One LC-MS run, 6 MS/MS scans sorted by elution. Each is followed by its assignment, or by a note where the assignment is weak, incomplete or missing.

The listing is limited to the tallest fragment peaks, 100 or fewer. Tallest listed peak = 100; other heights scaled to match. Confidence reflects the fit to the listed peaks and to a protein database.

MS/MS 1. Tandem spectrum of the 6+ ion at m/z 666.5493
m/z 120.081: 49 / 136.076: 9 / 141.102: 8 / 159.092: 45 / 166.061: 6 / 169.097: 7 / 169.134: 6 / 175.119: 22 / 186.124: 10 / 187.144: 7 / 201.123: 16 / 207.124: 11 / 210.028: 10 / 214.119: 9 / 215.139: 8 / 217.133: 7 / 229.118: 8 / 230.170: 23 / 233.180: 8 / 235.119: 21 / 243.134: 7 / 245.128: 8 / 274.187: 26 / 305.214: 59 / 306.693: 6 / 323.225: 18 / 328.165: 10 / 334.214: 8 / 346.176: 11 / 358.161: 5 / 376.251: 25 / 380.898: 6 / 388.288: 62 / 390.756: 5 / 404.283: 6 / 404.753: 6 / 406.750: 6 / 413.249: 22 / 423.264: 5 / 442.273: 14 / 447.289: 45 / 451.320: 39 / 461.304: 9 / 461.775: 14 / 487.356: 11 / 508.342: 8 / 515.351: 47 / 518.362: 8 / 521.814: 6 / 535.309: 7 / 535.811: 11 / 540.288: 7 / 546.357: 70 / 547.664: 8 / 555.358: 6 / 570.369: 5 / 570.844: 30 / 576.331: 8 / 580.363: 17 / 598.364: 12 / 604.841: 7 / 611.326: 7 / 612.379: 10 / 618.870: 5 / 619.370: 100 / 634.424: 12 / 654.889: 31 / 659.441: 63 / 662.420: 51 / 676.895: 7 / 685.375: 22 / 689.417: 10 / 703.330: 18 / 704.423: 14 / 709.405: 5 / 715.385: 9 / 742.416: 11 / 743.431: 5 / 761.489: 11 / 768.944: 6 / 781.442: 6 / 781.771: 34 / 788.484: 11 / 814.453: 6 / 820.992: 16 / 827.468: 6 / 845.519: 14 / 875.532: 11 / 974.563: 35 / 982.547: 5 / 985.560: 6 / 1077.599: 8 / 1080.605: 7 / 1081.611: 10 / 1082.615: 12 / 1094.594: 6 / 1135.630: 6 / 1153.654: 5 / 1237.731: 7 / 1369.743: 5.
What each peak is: 619.370 -> y8++ | 546.357 -> b3+ | 659.441 -> b4+ | 305.214 -> tag ion | 120.081 -> immonium F | 159.092 -> immonium W | 447.289 -> b2+ | 974.563 -> b6+ | 781.771 -> b15+++ | 654.889 -> y9++ | 570.844 -> y7++ | 274.187 -> y2+ | 376.251 -> b1+ | 175.119 -> y1+ | 413.249 -> y8+++ | 235.119 -> PH internal | 703.330 -> PFTIED internal | 201.123 -> DI-CO internal | 820.992 -> b9++ | 845.519 -> b5+ | 704.423 -> y10++ | 346.176 -> PFT internal | 207.124 -> PH-CO internal | 328.165 -> PFT-H2O internal | 547.664 -> b9+++ | 245.128 -> PF internal | 215.139 -> TI internal | 229.118 -> DI internal | 518.362 -> a3+ | 141.102 -> AP-CO internal | 611.326 -> y5+ | 169.097 -> AP internal | 540.288 -> y4+ | 243.134 -> IE internal | 217.133 -> PF-CO internal | 604.841 -> b8++ | 187.144 -> TI-CO internal | 1237.731 -> y8+ | 768.944 -> y11++ | 380.898 -> y7+++ | 743.431 -> b14+++ | 570.369 -> HK(tmtpro) internal | 1369.743 -> b19-NH3++ | 358.161 -> IED internal
Assignment: (tmtpro)-AAVLWEPHK(tmtpro)PFTIEDIEVAPPK(tmtpro)AHEVR selected as M+2 (very strong, 99%)

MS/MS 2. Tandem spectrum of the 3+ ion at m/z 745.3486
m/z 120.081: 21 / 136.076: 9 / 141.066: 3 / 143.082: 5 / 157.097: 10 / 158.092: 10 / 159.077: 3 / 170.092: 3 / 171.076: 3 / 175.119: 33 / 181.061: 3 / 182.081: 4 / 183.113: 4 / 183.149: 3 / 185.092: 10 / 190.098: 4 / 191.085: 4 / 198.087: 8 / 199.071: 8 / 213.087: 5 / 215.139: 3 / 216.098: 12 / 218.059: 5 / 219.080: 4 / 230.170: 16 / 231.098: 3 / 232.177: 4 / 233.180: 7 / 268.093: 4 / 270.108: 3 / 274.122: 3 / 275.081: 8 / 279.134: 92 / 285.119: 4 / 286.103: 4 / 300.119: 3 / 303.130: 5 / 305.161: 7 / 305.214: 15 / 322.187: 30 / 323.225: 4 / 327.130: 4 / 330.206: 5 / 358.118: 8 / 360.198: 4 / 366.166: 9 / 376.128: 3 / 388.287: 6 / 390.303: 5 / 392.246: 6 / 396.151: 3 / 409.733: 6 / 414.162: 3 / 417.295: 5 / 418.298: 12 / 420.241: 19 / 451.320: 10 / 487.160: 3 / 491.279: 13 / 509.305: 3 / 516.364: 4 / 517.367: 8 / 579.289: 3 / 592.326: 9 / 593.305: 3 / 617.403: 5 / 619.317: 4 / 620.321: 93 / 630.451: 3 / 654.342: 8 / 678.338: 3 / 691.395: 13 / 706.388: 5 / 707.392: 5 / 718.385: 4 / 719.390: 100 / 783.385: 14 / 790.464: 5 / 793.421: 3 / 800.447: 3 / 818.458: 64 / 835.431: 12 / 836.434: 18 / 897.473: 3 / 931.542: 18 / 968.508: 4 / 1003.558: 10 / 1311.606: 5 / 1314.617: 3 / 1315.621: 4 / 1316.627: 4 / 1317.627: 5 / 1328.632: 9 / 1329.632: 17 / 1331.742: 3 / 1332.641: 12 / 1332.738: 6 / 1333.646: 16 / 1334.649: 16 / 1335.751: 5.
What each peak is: 719.390 -> b4+ | 620.321 -> b3+ | 279.134 -> y2+ | 818.458 -> b5+ | 420.241 -> b1+ | 931.542 -> b6+ | 305.214 -> tag ion | 491.279 -> b2+ | 691.395 -> a4+ | 216.098 -> SQ internal | 157.097 -> SP-CO internal | 185.092 -> SP internal | 592.326 -> a3+ | 366.166 -> y3+ | 136.076 -> immonium Y | 275.081 -> C(cam)GG internal | 198.087 -> SQ-H2O internal | 392.246 -> a1+ | 218.059 -> C(cam)G internal | 213.087 -> TE-H2O internal | 303.130 -> SQS internal | 790.464 -> a5+ | 182.081 -> y1+ | 219.080 -> SM internal | 191.085 -> SM-CO internal | 285.119 -> SQS-H2O internal | 376.128 -> C(cam)GGT internal | 274.122 -> LC(cam) internal | 141.066 -> GT-H2O internal | 231.098 -> TE internal | 159.077 -> GT internal | 800.447 -> b5-H2O+
Assignment: (tmtpro)-DAEVVLC(cam)GGTESMSQSPY (very strong, 99%)

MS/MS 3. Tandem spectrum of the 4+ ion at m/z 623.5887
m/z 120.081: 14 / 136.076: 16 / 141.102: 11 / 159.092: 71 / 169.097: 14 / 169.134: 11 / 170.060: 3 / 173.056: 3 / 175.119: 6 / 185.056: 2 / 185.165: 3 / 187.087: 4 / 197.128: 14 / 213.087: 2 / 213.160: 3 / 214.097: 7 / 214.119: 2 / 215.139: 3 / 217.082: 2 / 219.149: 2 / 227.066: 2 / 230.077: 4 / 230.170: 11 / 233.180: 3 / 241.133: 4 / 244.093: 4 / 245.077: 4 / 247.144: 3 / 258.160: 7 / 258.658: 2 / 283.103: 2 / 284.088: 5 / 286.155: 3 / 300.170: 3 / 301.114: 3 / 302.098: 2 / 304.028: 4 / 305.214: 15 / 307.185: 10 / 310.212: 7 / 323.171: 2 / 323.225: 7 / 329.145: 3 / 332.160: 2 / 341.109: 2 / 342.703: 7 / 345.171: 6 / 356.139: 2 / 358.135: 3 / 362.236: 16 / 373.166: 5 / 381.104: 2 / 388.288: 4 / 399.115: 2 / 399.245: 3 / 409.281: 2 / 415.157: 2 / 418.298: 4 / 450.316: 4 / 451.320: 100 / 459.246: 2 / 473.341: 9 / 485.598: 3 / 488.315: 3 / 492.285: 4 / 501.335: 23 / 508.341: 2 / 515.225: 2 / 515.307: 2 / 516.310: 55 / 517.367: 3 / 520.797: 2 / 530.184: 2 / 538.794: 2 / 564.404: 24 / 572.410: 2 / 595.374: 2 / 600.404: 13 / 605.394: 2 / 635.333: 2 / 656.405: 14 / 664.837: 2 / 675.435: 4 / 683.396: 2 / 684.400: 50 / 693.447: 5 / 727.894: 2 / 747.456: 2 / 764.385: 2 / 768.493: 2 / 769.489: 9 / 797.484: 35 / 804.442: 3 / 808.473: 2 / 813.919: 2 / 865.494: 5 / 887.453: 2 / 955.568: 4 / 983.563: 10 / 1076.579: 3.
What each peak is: 451.320 -> y1+ | 159.092 -> immonium W | 516.310 -> b3+ | 684.400 -> b5+ | 797.484 -> b6+ | 564.404 -> y2+ | 362.236 -> b1+ | 305.214 -> tag ion | 169.097 -> PA internal | 656.405 -> a5+ | 141.102 -> PA-CO internal | 983.563 -> b7+ | 769.489 -> a6+ | 258.160 -> WV-CO internal | 345.171 -> WW-CO internal | 373.166 -> WW internal | 693.447 -> y3+ | 284.088 -> GDE-H2O internal | 865.494 -> y5+ | 230.077 -> ND internal | 245.077 -> DE internal | 955.568 -> a7+ | 244.093 -> DQ internal | 675.435 -> y3-H2O+ | 286.155 -> WV internal | 173.056 -> GD internal | 358.135 -> NDQ internal | 301.114 -> DQG internal | 300.170 -> LW internal | 488.315 -> a3+ | 329.145 -> VND internal | 214.119 -> VN internal | 302.098 -> GDE internal | 323.171 -> PGPA internal | 515.225 -> WVND internal | 808.473 -> y4+ | 227.066 -> DE-H2O internal | 217.082 -> DE-CO internal | 415.157 -> NDQG internal
Assignment: (tmtpro)-GPGPALWWVNDQGDEIK(tmtpro) selected as M+1 (very strong, 98%)

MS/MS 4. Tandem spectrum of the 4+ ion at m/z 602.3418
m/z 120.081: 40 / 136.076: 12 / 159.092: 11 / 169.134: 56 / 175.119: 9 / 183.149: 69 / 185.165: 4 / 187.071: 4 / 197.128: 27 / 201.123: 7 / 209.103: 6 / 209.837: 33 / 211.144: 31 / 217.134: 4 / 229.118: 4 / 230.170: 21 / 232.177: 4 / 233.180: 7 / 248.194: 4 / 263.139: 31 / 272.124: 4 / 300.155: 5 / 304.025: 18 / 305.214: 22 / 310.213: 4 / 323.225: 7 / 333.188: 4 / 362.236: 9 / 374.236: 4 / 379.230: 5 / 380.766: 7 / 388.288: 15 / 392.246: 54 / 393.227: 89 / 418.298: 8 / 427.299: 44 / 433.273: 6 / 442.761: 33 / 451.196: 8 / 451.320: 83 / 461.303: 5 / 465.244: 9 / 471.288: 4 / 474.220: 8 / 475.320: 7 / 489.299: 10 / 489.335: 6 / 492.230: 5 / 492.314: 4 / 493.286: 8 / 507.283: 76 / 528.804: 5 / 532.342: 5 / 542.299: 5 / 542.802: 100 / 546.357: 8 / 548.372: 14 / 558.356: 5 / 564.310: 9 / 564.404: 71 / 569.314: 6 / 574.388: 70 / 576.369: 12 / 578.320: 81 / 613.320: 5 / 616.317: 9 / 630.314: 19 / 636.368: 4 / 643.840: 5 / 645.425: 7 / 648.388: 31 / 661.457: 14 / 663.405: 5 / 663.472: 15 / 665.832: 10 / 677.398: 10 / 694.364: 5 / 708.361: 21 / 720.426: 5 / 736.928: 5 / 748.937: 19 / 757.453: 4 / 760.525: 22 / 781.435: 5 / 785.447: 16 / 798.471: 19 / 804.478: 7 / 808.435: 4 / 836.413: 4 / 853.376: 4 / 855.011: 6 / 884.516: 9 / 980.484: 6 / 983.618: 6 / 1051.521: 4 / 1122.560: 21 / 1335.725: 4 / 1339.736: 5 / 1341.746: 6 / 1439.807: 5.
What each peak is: 542.802 -> b7++ | 393.227 -> b4++ | 451.320 -> y1+ | 578.320 -> b8++ | 507.283 -> b6++ | 564.404 -> y2+ | 442.761 -> b5++ | 648.388 -> b3+ | 760.525 -> y4+ | 305.214 -> tag ion | 708.361 -> b10++ | 785.447 -> b4+ | 663.472 -> y3+ | 884.516 -> b5+ | 418.298 -> b1+ | 380.766 -> y4++ | 569.314 -> b8-H2O++ | 300.155 -> VEA internal | 643.840 -> b9++ | 310.213 -> PVL internal | 272.124 -> EAA internal | 757.453 -> a4+
Assignment: (tmtpro)-ITEHVEAAMEMVPVLK(tmtpro) selected as M+1 (very strong, 99%)

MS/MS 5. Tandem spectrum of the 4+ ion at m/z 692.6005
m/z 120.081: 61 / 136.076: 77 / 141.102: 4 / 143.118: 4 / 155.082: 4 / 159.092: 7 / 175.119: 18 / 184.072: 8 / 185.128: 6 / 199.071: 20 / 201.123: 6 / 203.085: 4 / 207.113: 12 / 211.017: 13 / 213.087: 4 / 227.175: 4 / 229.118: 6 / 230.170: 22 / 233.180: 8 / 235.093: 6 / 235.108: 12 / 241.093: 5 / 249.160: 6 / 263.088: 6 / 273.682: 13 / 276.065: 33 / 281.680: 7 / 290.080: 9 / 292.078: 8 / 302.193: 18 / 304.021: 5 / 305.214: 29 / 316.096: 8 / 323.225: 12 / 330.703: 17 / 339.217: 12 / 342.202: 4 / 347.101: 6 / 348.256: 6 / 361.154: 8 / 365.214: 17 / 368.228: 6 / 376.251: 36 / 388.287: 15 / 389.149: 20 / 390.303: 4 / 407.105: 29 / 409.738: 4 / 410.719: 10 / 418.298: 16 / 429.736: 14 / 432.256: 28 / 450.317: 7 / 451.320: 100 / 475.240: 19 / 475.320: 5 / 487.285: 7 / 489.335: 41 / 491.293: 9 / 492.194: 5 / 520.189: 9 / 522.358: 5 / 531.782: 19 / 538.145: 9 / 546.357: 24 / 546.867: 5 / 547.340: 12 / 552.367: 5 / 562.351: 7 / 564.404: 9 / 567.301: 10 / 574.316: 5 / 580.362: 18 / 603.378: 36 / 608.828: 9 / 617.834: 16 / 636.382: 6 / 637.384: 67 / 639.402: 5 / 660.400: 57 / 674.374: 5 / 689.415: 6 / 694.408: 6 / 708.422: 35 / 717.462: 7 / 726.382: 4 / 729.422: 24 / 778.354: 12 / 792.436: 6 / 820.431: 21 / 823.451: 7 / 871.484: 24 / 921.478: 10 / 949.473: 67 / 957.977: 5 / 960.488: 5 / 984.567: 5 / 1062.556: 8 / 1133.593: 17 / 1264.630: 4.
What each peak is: 451.320 -> y1+ | 136.076 -> immonium Y | 637.384 -> y3+ | 949.473 -> b7+ | 660.400 -> b5+ | 489.335 -> b2+ | 603.378 -> b4+ | 376.251 -> b1+ | 708.422 -> y4+ | 276.065 -> C(cam)D internal | 407.105 -> MC(cam)D internal | 305.214 -> tag ion | 871.484 -> y5+ | 546.357 -> b3+ | 820.431 -> b6+ | 389.149 -> C(cam)DI internal | 580.362 -> y2+ | 1133.593 -> b9+ | 207.113 -> YA-CO internal | 235.108 -> YA internal | 921.478 -> a7+ | 538.145 -> MMC(cam)D internal | 290.080 -> C(cam)E internal | 520.189 -> MC(cam)DI internal | 292.078 -> MC(cam) internal | 1062.556 -> b8+ | 281.680 -> y2-H2O++ | 562.351 -> y2-H2O+ | 347.101 -> GC(cam)E internal | 348.256 -> a1+ | 229.118 -> DI internal | 792.436 -> a6+ | 201.123 -> DI-CO internal | 235.093 -> MM-CO internal | 263.088 -> MM internal | 185.128 -> LA internal | 984.567 -> y6+ | 342.202 -> DII internal | 1264.630 -> b10+ | 227.175 -> II internal | 203.085 -> AM internal
Assignment: (tmtpro)-ALGGGC(cam)ELAMMC(cam)DIIYAGEK(tmtpro) (very strong, 99%)

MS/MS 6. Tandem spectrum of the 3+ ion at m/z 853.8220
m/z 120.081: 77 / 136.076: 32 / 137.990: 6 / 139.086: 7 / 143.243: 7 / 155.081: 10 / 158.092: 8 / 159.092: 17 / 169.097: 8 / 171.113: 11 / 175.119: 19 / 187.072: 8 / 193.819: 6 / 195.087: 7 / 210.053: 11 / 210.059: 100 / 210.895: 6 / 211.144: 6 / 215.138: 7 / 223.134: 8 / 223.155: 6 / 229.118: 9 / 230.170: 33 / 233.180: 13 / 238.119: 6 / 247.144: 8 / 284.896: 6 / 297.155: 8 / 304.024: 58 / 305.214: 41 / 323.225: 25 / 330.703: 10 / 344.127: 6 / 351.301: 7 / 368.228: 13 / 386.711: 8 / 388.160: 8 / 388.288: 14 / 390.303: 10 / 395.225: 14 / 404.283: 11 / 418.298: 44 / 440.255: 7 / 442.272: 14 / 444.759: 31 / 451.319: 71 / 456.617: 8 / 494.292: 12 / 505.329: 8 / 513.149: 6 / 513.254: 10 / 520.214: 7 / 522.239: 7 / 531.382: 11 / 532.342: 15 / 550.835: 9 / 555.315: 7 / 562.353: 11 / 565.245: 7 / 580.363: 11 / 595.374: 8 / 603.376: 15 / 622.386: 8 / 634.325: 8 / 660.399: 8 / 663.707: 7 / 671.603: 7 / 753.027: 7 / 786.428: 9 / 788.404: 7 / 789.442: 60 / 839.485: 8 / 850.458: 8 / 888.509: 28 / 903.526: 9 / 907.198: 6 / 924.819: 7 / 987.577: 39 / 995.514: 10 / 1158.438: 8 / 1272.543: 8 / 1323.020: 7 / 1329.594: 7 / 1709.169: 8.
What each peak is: nothing assigned
Assignment: unassigned

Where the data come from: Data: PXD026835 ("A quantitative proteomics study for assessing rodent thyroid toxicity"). Species: Rattus norvegicus. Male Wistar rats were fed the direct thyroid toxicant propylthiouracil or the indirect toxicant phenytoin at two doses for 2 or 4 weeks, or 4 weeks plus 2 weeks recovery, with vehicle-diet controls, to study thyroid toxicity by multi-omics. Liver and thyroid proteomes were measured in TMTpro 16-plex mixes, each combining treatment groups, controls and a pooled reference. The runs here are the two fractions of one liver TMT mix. Experimental condition: strain: Wistar (RjHan:WI), male; material: liver; fraction: 2. The proteins underwent trypsin digestion. Mass spectrometer: Q Exactive HF. Fragmentation method: HCD.